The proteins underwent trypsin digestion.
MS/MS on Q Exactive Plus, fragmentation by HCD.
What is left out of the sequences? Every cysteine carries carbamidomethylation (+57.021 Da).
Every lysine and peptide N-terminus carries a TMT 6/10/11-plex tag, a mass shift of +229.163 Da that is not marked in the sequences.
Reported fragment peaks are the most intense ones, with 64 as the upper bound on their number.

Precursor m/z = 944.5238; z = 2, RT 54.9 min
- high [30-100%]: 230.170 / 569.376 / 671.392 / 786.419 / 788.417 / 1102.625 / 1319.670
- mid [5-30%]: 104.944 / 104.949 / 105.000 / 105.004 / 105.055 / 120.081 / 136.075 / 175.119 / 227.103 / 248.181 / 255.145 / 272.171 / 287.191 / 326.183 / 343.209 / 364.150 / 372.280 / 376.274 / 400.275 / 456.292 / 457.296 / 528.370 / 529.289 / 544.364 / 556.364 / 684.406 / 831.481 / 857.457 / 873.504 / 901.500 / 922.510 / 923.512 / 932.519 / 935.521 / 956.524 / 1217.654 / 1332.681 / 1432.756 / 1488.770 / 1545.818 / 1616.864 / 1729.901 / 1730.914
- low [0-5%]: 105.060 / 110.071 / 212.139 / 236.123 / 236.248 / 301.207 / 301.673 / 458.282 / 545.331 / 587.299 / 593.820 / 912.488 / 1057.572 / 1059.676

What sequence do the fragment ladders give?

The uncharged mass of the precursor at m/z 944.5238 (2+) is 1887.033 Da.

For the y series, read from the C-terminus and start from water plus a proton (19.018):
y1 175.119: +156.101 = R
y2 272.171: +97.052 = P
y3 343.209: +71.038 = A
y4 456.292: +113.083 = L/I
y5 569.376: +113.084 = L/I
y6 684.406: +115.030 = D
y8 932.519: +248.113 = a gap, perhaps F + T
y10 1102.625: +170.106 = a gap, perhaps A + V, or G + L/I
y11 1217.654: +115.029 = D
y12 1332.681: +115.027 = D
y(n) 1488.770: +156.089 = a gap, perhaps R, or G + V
Gap from the last y ion to MH+: 399.27 = a gap, perhaps A + V, or G + L/I, after taking off the terminal +229.16

Stepping through the b ions from the N-terminus, beginning from a proton (1.007):
b1 287.191: +286.184 = G with the terminal +229.16
b2 400.275: +113.084 = L/I
b3 457.296: +57.021 = G
b4 556.364: +99.068 = V
b5 671.392: +115.028 = D
b6 786.419: +115.027 = D
b7 857.457: +71.038 = A
b8 956.524: +99.067 = V
b9 1057.572: +101.048 = T
b11 1319.670: +262.098 = a gap, perhaps D + F, or M + M
b12 1432.756: +113.086 = L/I
b14 1616.864: +184.108 = a gap, perhaps A + L/I
MH+ less water exceeds the last b ion by 253.17, corresponding to a gap, perhaps P + R

Across the two ladders, b 1057.572 to the complement of y 684.406: 147.07 = F

GLGVDDAVTFDLLAPR is the matched peptide, and its calculated mass is 1887.030 Da. The steps do not tell L from I, so the letters chosen there are not shown by the ladders.

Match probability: 99%
Fragment ions:
immonium F 120.081
y1 175.119
cleaved tag 230.170
y2-NH3 255.145
y2 272.171
b1 287.191
y3-NH3 326.183
y3 343.209
internal-TFD 364.150
a2 372.280
b2 400.275
y4 456.292
b3 457.296
a4 528.370
b4 556.364
y5 569.376
b5 671.392
y6 684.406
b6 786.419
b7 857.457
y8 932.519
parent-H2O++ 935.521
b8 956.524
b9 1057.572
y10 1102.625
y11 1217.654
b11 1319.670
y12 1332.681
b12 1432.756
y14 1488.770
b14 1616.864